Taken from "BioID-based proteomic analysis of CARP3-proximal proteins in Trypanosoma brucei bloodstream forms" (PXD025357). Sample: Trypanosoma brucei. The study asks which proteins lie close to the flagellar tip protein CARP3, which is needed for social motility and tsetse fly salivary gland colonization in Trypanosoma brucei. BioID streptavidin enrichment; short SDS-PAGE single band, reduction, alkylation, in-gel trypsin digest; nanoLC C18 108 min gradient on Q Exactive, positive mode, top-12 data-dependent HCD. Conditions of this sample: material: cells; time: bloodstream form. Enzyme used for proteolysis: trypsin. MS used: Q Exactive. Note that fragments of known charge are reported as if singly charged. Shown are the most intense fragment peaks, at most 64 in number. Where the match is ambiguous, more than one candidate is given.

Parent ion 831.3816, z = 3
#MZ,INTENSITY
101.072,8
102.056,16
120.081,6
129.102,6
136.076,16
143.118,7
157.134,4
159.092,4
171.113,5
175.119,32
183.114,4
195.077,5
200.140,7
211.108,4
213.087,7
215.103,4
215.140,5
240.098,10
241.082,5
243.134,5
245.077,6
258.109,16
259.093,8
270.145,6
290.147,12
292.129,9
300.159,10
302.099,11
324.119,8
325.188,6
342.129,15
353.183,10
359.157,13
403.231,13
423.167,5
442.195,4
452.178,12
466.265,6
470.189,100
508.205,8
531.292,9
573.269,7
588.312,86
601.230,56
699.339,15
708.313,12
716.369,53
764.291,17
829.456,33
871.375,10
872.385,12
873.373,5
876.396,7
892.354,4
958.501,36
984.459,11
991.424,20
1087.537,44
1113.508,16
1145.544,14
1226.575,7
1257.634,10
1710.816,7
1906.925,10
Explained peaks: 101.072 (immonium Q) | 102.056 (immonium E) | 136.076 (immonium Y) | 143.118 (int. GL-CO) | 171.113 (int. GL) | 175.119 (y1) | 195.077 (b2-H2O) | 213.087 (b2) | 215.103 (int. VD) | 215.140 (int. LE-CO) | 240.098 (int. EQ-H2O) | 241.082 (int. EE-H2O) | 243.134 (int. LE) | 245.077 (int. DE) | 258.109 (int. EQ) | 259.093 (int. EE) | 290.147 (y2) | 292.129 (int. YQ) | 302.099 (int. DEG) | 324.119 (b3-H2O) | 342.129 (b3) | 359.157 (int. TEQ) | 403.231 (y3) | 423.167 (int. QMY) | 442.195 (a4) | 452.178 (b4-H2O) | 470.189 (b4) | 531.292 (y4) | 588.312 (y5) | 601.230 (b5) | 699.339 (y6-NH3) | 716.369 (y6) | 764.291 (b6) | 829.456 (y7) | 892.354 (b7) | 958.501 (y8) | 991.424 (b8) | 1087.537 (y9) | 1257.634 (y11) | 1710.816 (y15-H2O)
Peptide matches:
1. [-17.0265]-QTEQMYQVDEGLEELQGQLDR: almost certain, 99%
Molecular formula: C104H162N28O41S | Calculated monoisotopic mass: 2491.1173 Da | Cleavages seen: 17 of 20 | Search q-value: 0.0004 | Protein: t-SNARE coiled-coil homology domain-containing protein (Tb08.29O4.570, Q57VM3) | Residues: 171-191 | Protein's organism: Trypanosoma brucei | Residues whose order the peaks leave open: Q1-T2, D9-E10, G11-L12